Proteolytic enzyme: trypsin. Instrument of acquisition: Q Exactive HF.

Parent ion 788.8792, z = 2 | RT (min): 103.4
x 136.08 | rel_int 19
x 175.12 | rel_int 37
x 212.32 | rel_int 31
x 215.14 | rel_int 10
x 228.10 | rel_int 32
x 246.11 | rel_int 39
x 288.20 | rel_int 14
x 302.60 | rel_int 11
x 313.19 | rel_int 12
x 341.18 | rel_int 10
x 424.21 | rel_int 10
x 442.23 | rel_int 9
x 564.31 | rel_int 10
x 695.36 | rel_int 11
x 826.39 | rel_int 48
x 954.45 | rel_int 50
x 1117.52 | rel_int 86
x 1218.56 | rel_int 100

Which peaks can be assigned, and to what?
1218.56  y9+
1117.52  y8+
954.45  y7+
826.39  y6+
246.11  b3+
175.12  y1+
228.10  b3-H2O+
136.08  Y immonium
288.20  y2+
695.36  y5+
564.31  y4+
341.18  b4-H2O+
215.14  int TL
442.23  b5-H2O+

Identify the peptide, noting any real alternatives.
SGTLTYQMMFELR
How sure: firm
Alternative assignments: none found